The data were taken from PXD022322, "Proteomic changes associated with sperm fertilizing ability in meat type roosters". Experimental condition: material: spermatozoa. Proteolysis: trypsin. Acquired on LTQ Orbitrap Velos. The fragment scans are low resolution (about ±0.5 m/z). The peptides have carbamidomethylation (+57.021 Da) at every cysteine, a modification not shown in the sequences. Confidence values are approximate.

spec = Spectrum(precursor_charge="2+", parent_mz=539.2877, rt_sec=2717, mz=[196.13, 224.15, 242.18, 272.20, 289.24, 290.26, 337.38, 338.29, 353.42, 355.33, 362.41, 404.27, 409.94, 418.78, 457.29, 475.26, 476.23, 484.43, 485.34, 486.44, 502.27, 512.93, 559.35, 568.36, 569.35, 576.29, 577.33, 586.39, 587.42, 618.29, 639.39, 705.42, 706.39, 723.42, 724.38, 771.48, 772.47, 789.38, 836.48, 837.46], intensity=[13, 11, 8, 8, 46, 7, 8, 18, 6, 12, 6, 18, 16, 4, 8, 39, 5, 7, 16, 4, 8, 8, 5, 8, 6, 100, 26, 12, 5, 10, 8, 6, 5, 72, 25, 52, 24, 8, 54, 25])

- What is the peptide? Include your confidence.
  QLLFTADNR
Match confidence: almost certain, 99%

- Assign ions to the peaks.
  y2 = 289.24, y3 = 404.27, y4 = 475.26, y5 = 576.29, y6 = 723.42, y6^2 = 362.41, y7 = 836.48, y7^2 = 418.78, b2 = 242.18, b3 = 355.33, b4 = 502.27, b7 = 789.38, y2-NH3 = 272.20, y4-H2O = 457.29, y5-NH3 = 559.35, y6-H2O = 705.42, y7-H2O^2 = 409.94, b2-H2O = 224.15, b3-H2O = 337.38, b3-NH3 = 338.29, b4-H2O = 484.43, b4-NH3 = 485.34, b5-NH3 = 586.39, b7-H2O = 771.48, y4 M+1 = 476.23, b4-NH3 M+1 = 486.44, y5 M+1 = 577.33, b5-NH3 M+1 = 587.42, y6 M+1 = 724.38, y7 M+1 = 837.46

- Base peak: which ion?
  m/z 576.29 represents y5, namely the last 5 residues (TADNR), charge 1+.

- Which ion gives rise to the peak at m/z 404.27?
  m/z: 404.27 | Ion: y3 | Description: the last 3 residues (DNR), charge 1+

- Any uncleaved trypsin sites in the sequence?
  No.